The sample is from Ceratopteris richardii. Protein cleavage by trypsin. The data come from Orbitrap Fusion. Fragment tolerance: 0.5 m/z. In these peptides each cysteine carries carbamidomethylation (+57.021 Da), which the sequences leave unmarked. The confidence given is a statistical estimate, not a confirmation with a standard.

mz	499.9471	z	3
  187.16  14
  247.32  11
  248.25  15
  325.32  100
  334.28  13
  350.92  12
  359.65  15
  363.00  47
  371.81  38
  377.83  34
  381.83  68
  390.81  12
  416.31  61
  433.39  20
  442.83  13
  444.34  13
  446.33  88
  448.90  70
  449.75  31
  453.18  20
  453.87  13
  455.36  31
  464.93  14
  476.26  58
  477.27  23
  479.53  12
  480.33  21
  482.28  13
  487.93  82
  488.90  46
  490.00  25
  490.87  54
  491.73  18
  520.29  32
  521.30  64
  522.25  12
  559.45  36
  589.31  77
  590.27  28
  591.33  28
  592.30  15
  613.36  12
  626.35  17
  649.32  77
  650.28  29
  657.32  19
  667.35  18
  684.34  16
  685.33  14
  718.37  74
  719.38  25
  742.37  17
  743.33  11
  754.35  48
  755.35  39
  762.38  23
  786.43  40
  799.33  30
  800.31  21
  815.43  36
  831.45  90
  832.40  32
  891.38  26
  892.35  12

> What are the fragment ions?
187.16 -> b2, 248.25 -> y2, 334.28 -> b6 2+, 359.65 -> y6 2+, 390.81 -> b7 2+, 416.31 -> y7 2+, 455.36 -> b8 2+, 476.26 -> y4, 477.27 -> y4 isotope, 480.33 -> y8 2+, 589.31 -> y5, 590.27 -> y5 isotope, 667.35 -> b6, 718.37 -> y6, 719.38 -> y6 isotope, 762.38 -> b7-H2O, 831.45 -> y7, 832.40 -> y7 isotope

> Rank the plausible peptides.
{"EGRPVQIELIDTK": 0.99}

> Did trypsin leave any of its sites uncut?
Zero missed sites.

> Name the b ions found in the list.
b2, b6, b7 and b8.